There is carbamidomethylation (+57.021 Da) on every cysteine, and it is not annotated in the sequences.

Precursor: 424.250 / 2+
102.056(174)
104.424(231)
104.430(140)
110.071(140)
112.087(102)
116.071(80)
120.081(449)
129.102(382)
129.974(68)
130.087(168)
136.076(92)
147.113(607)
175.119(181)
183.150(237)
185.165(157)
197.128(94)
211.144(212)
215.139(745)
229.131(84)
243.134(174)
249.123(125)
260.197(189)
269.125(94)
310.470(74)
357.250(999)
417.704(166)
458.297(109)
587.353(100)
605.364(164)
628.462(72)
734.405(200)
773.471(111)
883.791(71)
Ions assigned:
| m/z | ion |
|---|---|
| 357.25 | y3 |
| 215.14 | a2 |
| 147.11 | y1 |
| 120.08 | F immonium |
| 129.10 | y1-H2O |
| 183.15 | int(PL-CO) |
| 211.14 | int(PL) |
| 734.41 | y6 |
| 260.20 | y2 |
| 243.13 | b2 |
| 102.06 | E immonium |
| 130.09 | y1-NH3 |
| 605.36 | y5 |
| 249.12 | int(FT) |
| 458.30 | y4 |
| 587.35 | y5-H2O |
Peptide matches: {"IEFTPLK": 0.99}
Elemental formula: C41H66N8O11; Matched intensity: 72%; Bond coverage: 6 of 6; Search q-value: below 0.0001; Protein's organism: Bordetella bronchiseptica; Precursor neutral mass: 846.485 Da; Residues the ladder does not order: none

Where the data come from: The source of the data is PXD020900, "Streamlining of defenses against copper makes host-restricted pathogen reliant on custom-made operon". Species: Bordetella bronchiseptica. Recorded for this sample: material: cells; medium: Stainer-Scholte medium. Digestion: trypsin. The spectra were recorded on Q Exactive.